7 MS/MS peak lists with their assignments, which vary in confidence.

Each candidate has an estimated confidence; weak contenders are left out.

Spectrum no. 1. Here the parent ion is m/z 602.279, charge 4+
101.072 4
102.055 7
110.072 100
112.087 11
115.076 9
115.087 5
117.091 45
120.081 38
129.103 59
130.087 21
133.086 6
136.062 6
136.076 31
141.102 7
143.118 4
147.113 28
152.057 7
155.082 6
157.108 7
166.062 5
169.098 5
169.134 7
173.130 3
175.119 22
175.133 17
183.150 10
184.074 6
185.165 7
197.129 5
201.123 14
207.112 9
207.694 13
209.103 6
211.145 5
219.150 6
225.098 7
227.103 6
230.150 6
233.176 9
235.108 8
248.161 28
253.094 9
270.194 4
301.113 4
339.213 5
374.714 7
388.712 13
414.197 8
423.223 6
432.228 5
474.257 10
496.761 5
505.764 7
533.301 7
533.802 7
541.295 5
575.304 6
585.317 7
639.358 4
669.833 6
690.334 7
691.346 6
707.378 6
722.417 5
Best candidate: RLS[+79.9663]GKDHSFVGGDAAHDTPETK with an M+1 precursor [98%]
Protein match: Acid phosphatase (NCU09408, Q7S284)
Fragment ions:
101.072 4 unknown
102.055 7 imm(E)
110.072 100 imm(H)
112.087 11 imm(R-NH3)
115.076 9 unknown
115.087 5 unknown
117.091 45 unknown
120.081 38 imm(F)
129.103 59 y1-H2O
130.087 21 y1-NH3
133.086 6 unknown
136.062 6 unknown
136.076 31 unknown
141.102 7 unknown
143.118 4 unknown
147.113 28 y1
152.057 7 unknown
155.082 6 unknown
157.108 7 unknown
166.062 5 unknown
169.098 5 unknown
169.134 7 unknown
173.130 3 unknown
175.119 22 unknown
175.133 17 unknown
183.150 10 unknown
184.074 6 unknown
185.165 7 unknown
197.129 5 unknown
201.123 14 unknown
207.112 9 unknown
207.694 13 unknown
209.103 6 unknown
211.145 5 unknown
219.150 6 unknown
225.098 7 unknown
227.103 6 unknown
230.150 6 y2-H2O
233.176 9 unknown
235.108 8 unknown
248.161 28 y2
253.094 9 unknown
270.194 4 b2
301.113 4 internal GGDA
339.213 5 b3-H3PO4
374.714 7 unknown
388.712 13 b7-H3PO4^2
414.197 8 y7^2
423.223 6 unknown
432.228 5 b8-H3PO4^2
474.257 10 y4
496.761 5 unknown
505.764 7 b9-H3PO4^2
533.301 7 unknown
533.802 7 unknown
541.295 5 unknown
575.304 6 y5
585.317 7 unknown
639.358 4 b6-H3PO4
669.833 6 b13-H3PO4^2
690.334 7 y6
691.346 6 unknown
707.378 6 unknown
722.417 5 unknown

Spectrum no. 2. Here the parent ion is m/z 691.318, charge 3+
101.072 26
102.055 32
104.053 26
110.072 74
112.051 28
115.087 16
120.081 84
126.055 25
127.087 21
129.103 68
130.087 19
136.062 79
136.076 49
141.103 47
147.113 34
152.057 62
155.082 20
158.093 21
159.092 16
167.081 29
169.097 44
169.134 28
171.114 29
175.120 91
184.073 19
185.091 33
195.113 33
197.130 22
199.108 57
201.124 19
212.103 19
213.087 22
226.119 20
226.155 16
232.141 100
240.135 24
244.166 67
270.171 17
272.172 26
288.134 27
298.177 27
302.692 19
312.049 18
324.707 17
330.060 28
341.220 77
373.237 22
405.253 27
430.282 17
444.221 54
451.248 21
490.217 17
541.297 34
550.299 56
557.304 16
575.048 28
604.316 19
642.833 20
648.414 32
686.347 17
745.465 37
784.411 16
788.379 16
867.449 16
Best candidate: KHN[+0.9840]TGST[+79.9663]SSDETPPPLPPK with an M+1 precursor [45%]; alternatively KHNTGSTSSDET[+79.9663]PPPLPPK with an M+2 precursor [5%]; alternatively something unlisted [50%]
Fragment ions (top candidate):
101.072 26 unknown
102.055 32 imm(E)
104.053 26 unknown
110.072 74 imm(H)
112.051 28 unknown
115.087 16 unknown
120.081 84 unknown
126.055 25 unknown
127.087 21 unknown
129.103 68 y1-H2O
130.087 19 y1-NH3
136.062 79 unknown
136.076 49 unknown
141.103 47 unknown
147.113 34 y1
152.057 62 unknown
155.082 20 unknown
158.093 21 unknown
159.092 16 unknown
167.081 29 unknown
169.097 44 unknown
169.134 28 unknown
171.114 29 y3^2
175.120 91 unknown
184.073 19 unknown
185.091 33 unknown
195.113 33 unknown
197.130 22 unknown
199.108 57 unknown
201.124 19 unknown
212.103 19 unknown
213.087 22 unknown
226.119 20 unknown
226.155 16 y2-H2O
232.141 100 unknown
240.135 24 unknown
244.166 67 y2
270.171 17 unknown
272.172 26 unknown
288.134 27 unknown
298.177 27 unknown
302.692 19 unknown
312.049 18 unknown
324.707 17 y6^2
330.060 28 unknown
341.220 77 y3
373.237 22 y7^2
405.253 27 unknown
430.282 17 unknown
444.221 54 unknown
451.248 21 unknown
490.217 17 unknown
541.297 34 unknown
550.299 56 unknown
557.304 16 unknown
575.048 28 unknown
604.316 19 unknown
642.833 20 unknown
648.414 32 y6
686.347 17 unknown
745.465 37 y7
784.411 16 unknown
788.379 16 unknown
867.449 16 unknown

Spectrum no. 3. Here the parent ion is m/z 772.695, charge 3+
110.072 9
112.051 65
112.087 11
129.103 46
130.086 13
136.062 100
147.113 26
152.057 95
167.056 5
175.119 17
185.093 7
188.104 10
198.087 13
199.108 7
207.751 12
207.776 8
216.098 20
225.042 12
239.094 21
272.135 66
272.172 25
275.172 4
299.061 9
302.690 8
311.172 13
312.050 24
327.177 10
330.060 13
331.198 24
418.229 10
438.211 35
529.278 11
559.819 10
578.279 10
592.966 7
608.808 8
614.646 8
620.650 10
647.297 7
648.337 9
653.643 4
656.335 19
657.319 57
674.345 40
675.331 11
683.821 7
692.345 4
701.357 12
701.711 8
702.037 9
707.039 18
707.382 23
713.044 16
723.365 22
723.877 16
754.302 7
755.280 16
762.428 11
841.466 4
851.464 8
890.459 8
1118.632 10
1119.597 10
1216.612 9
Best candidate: RDPS[+79.9663]PLPSRS[+79.9663]PNPHQQTIK with an M+1 precursor [60%]; alternatively RDPS[+79.9663]PLPS[+79.9663]RSPNPHQQTIK with an M+1 precursor [30%]
Protein match: C2 domain-containing protein (NCU09847, V5INI3)
Fragment ions (top candidate):
110.072 9 imm(H)
112.051 65 unknown
112.087 11 imm(R-NH3)
129.103 46 y1-H2O
130.086 13 y1-NH3
136.062 100 unknown
147.113 26 y1
152.057 95 unknown
167.056 5 unknown
175.119 17 unknown
185.093 7 unknown
188.104 10 unknown
198.087 13 unknown
199.108 7 unknown
207.751 12 unknown
207.776 8 unknown
216.098 20 unknown
225.042 12 unknown
239.094 21 unknown
272.135 66 b2
272.172 25 unknown
275.172 4 unknown
299.061 9 unknown
302.690 8 unknown
311.172 13 unknown
312.050 24 unknown
327.177 10 unknown
330.060 13 unknown
331.198 24 unknown
418.229 10 unknown
438.211 35 b4-H3PO4
529.278 11 unknown
559.819 10 unknown
578.279 10 b10-H3PO4^2
592.966 7 unknown
608.808 8 unknown
614.646 8 unknown
620.650 10 unknown
647.297 7 unknown
648.337 9 b6-H3PO4
653.643 4 unknown
656.335 19 unknown
657.319 57 unknown
674.345 40 unknown
675.331 11 unknown
683.821 7 b12-H3PO4^2
692.345 4 unknown
701.357 12 unknown
701.711 8 unknown
702.037 9 unknown
707.039 18 unknown
707.382 23 unknown
713.044 16 unknown
723.365 22 unknown
723.877 16 unknown
754.302 7 unknown
755.280 16 unknown
762.428 11 unknown
841.466 4 y15-H3PO4^2
851.464 8 y7
890.459 8 y15^2
1118.632 10 unknown
1119.597 10 unknown
1216.612 9 unknown

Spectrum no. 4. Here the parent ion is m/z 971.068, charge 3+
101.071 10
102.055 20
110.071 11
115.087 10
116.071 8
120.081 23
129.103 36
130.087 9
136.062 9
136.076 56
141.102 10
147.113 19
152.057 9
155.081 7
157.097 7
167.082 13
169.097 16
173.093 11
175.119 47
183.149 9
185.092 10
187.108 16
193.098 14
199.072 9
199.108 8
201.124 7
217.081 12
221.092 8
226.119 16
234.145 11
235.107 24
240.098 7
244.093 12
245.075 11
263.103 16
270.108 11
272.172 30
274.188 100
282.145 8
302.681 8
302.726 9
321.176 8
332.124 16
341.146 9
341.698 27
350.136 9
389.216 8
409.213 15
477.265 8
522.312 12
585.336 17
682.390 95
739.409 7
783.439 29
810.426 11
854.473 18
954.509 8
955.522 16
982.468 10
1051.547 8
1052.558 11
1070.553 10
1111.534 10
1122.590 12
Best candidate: DFSLKDT[+79.9663]DDEDEEGYDTATPPVDVR with an M+2 precursor [45%]; alternatively DFSLKDTDDEDEEGY[+79.9663]DTATPPVDVR with an M+2 precursor [35%]; alternatively DFS[+79.9663]LKDTDDEDEEGYDTATPPVDVR with an M+2 precursor [10%]
Protein match: Transport protein USO1 (NCU03578, Q1K4S8)
Fragment ions (top candidate):
101.071 10 unknown
102.055 20 imm(E)
110.071 11 unknown
115.087 10 unknown
116.071 8 unknown
120.081 23 imm(F)
129.103 36 unknown
130.087 9 unknown
136.062 9 unknown
136.076 56 imm(Y)
141.102 10 unknown
147.113 19 unknown
152.057 9 unknown
155.081 7 internal TA-H2O
157.097 7 unknown
167.082 13 unknown
169.097 16 unknown
173.093 11 internal TA
175.119 47 y1
183.149 9 unknown
185.092 10 unknown
187.108 16 unknown
193.098 14 internal GY-CO
199.072 9 internal DT-H2O
199.108 8 internal TP
201.124 7 internal SL
217.081 12 internal DT
221.092 8 internal GY
226.119 16 unknown
234.145 11 unknown
235.107 24 a2
240.098 7 unknown
244.093 12 unknown
245.075 11 internal DE
263.103 16 b2
270.108 11 unknown
272.172 30 unknown
274.188 100 y2
282.145 8 unknown
302.681 8 unknown
302.726 9 unknown
321.176 8 unknown
332.124 16 b3-H2O
341.146 9 unknown
341.698 27 y6^2
350.136 9 b3
389.216 8 y3
409.213 15 unknown
477.265 8 unknown
522.312 12 unknown
585.336 17 y5
682.390 95 y6
739.409 7 unknown
783.439 29 y7
810.426 11 unknown
854.473 18 y8
954.509 8 unknown
955.522 16 y9
982.468 10 unknown
1051.547 8 unknown
1052.558 11 unknown
1070.553 10 y10
1111.534 10 unknown
1122.590 12 unknown

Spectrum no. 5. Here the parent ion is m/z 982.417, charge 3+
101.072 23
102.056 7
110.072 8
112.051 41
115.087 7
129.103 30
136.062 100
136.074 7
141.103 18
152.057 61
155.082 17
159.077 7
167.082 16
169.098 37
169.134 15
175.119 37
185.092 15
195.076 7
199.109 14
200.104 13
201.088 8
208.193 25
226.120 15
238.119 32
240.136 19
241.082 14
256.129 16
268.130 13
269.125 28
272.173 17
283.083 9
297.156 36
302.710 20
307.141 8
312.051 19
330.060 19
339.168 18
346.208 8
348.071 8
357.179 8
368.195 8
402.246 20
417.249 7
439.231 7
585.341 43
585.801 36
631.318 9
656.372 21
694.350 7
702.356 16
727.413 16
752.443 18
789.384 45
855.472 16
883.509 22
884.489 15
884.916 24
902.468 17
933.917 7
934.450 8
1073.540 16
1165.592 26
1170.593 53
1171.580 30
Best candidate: PSATTAS[+79.9663]TNGANGASAS[+79.9663]PAPGNLSANDNIR with an M+1 precursor [30%]; alternatively PSATT[+79.9663]AS[+79.9663]TNGAN[+0.9840]GASASPAPGNLSANDNIR [15%]; alternatively PSATTAST[+79.9663]NGANGASAS[+79.9663]PAPGNLSANDNIR with an M+1 precursor [10%]; alternatively PSATT[+79.9663]ASTNGANGASAS[+79.9663]PAPGNLSANDNIR with an M+1 precursor [10%]; alternatively something unlisted [35%]
Fragment ions (top candidate):
101.072 23 unknown
102.056 7 unknown
110.072 8 unknown
112.051 41 unknown
115.087 7 unknown
129.103 30 unknown
136.062 100 unknown
136.074 7 unknown
141.103 18 unknown
152.057 61 unknown
155.082 17 unknown
159.077 7 unknown
167.082 16 b2-H2O
169.098 37 unknown
169.134 15 unknown
175.119 37 y1
185.092 15 b2
195.076 7 unknown
199.109 14 unknown
200.104 13 unknown
201.088 8 unknown
208.193 25 unknown
226.120 15 internal APG
238.119 32 b3-H2O
240.136 19 unknown
241.082 14 unknown
256.129 16 b3
268.130 13 unknown
269.125 28 internal PGN
272.173 17 unknown
283.083 9 unknown
297.156 36 unknown
302.710 20 unknown
307.141 8 unknown
312.051 19 unknown
330.060 19 unknown
339.168 18 b4-H2O
346.208 8 unknown
348.071 8 unknown
357.179 8 b4
368.195 8 unknown
402.246 20 y3
417.249 7 unknown
439.231 7 unknown
585.341 43 unknown
585.801 36 y11^2
631.318 9 y5
656.372 21 unknown
694.350 7 unknown
702.356 16 y6
727.413 16 unknown
752.443 18 unknown
789.384 45 y7
855.472 16 unknown
883.509 22 unknown
884.489 15 unknown
884.916 24 unknown
902.468 17 y8
933.917 7 unknown
934.450 8 unknown
1073.540 16 y10
1165.592 26 unknown
1170.593 53 y11
1171.580 30 unknown

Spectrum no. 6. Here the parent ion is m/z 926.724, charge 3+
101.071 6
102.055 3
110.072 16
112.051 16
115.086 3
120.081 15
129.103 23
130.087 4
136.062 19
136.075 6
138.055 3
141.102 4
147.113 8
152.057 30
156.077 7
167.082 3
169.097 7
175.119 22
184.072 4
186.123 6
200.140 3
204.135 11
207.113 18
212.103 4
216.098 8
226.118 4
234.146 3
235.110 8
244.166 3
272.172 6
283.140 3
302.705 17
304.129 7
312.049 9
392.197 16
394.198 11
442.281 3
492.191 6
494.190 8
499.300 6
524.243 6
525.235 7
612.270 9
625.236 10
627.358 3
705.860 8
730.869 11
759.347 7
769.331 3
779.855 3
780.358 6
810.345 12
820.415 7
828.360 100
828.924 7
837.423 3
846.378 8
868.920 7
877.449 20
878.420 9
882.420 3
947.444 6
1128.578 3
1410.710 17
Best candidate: SFS[+79.9663]NSS[+79.9663]IMSQHPGQSGQTQQGPGLR with an M+2 precursor [25%]; alternatively SFS[+79.9663]NS[+79.9663]SIMSQHPGQSGQTQQGPGLR with an M+2 precursor [25%]; alternatively SFSNS[+79.9663]S[+79.9663]IMSQHPGQSGQTQQGPGLR with an M+2 precursor [15%]; alternatively SFS[+79.9663]NSSIMS[+79.9663]QHPGQSGQTQQGPGLR with an M+2 precursor [5%]; alternatively something unlisted [30%]
Fragment ions (top candidate):
101.071 6 imm(Q)
102.055 3 unknown
110.072 16 imm(H)
112.051 16 unknown
115.086 3 unknown
120.081 15 imm(F)
129.103 23 unknown
130.087 4 unknown
136.062 19 unknown
136.075 6 unknown
138.055 3 unknown
141.102 4 unknown
147.113 8 unknown
152.057 30 unknown
156.077 7 unknown
167.082 3 unknown
169.097 7 unknown
175.119 22 y1
184.072 4 unknown
186.123 6 unknown
200.140 3 unknown
204.135 11 unknown
207.113 18 a2
212.103 4 internal GPG
216.098 8 unknown
226.118 4 unknown
234.146 3 unknown
235.110 8 b2
244.166 3 unknown
272.172 6 unknown
283.140 3 internal PGQ
302.705 17 unknown
304.129 7 b3-H3PO4
312.049 9 unknown
392.197 16 unknown
394.198 11 unknown
442.281 3 y4
492.191 6 unknown
494.190 8 unknown
499.300 6 y5
524.243 6 unknown
525.235 7 unknown
612.270 9 unknown
625.236 10 unknown
627.358 3 y6
705.860 8 y14^2
730.869 11 unknown
759.347 7 unknown
769.331 3 unknown
779.855 3 unknown
780.358 6 unknown
810.345 12 unknown
820.415 7 unknown
828.360 100 unknown
828.924 7 unknown
837.423 3 unknown
846.378 8 unknown
868.920 7 unknown
877.449 20 unknown
878.420 9 unknown
882.420 3 unknown
947.444 6 unknown
1128.578 3 y11
1410.710 17 y14

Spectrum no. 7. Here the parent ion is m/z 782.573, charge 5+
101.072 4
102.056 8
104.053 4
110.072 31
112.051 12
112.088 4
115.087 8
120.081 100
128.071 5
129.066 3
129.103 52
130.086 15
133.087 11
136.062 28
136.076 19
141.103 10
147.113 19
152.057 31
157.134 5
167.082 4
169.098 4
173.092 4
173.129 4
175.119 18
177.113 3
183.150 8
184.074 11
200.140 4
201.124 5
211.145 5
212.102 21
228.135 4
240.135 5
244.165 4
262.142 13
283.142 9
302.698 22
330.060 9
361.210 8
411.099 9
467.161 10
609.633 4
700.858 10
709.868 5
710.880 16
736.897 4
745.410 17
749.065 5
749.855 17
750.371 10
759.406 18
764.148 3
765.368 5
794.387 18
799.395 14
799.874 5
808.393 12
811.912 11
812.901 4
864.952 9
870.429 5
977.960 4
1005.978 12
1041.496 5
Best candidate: RS[+79.9663]SSAANATHRPISVPNAGSEDSDLRPIFGNFDVDK with an M+1 precursor [25%]; alternatively RSS[+79.9663]SAANATHRPISVPNAGSEDSDLRPIFGNFDVDK with an M+1 precursor [25%]; alternatively RSSS[+79.9663]AANATHRPISVPNAGSEDSDLRPIFGNFDVDK with an M+1 precursor [20%]; alternatively RSSSAANATHRPIS[+79.9663]VPNAGSEDSDLRPIFGNFDVDK with an M+1 precursor [10%]; alternatively something unlisted [20%]
Fragment ions (top candidate):
101.072 4 internal AG-CO
102.056 8 imm(E)
104.053 4 unknown
110.072 31 imm(H)
112.051 12 unknown
112.088 4 imm(R-NH3)
115.087 8 unknown
120.081 100 imm(F)
128.071 5 unknown
129.066 3 internal AG
129.103 52 y1-H2O
130.086 15 y1-NH3
133.087 11 unknown
136.062 28 unknown
136.076 19 unknown
141.103 10 unknown
147.113 19 y1
152.057 31 unknown
157.134 5 unknown
167.082 4 unknown
169.098 4 unknown
173.092 4 internal AT
173.129 4 internal IS-CO
175.119 18 unknown
177.113 3 unknown
183.150 8 internal PI-CO
184.074 11 unknown
200.140 4 unknown
201.124 5 internal IS
211.145 5 internal PI
212.102 21 internal PN
228.135 4 unknown
240.135 5 unknown
244.165 4 unknown
262.142 13 y2
283.142 9 internal PNA
302.698 22 unknown
330.060 9 unknown
361.210 8 y3
411.099 9 unknown
467.161 10 unknown
609.633 4 b17^3
700.858 10 unknown
709.868 5 b14-H3PO4^2
710.880 16 y12^2
736.897 4 unknown
745.410 17 unknown
749.065 5 unknown
749.855 17 b14-H2O^2
750.371 10 unknown
759.406 18 b15-H3PO4^2
764.148 3 unknown
765.368 5 unknown
794.387 18 unknown
799.395 14 b15-H2O^2
799.874 5 b15-NH3^2
808.393 12 b15^2
811.912 11 y14^2
812.901 4 unknown
864.952 9 b17-H3PO4^2
870.429 5 unknown
977.960 4 b19^2
1005.978 12 y18^2
1041.496 5 y19^2

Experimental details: Sample from Neurospora crassa. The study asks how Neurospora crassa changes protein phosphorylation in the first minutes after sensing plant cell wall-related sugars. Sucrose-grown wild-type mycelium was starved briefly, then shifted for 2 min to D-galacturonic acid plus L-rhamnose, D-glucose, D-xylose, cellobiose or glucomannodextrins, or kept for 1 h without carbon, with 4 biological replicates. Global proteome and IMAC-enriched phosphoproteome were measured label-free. Proteolytic enzyme: trypsin. Acquisition was done on Q Exactive.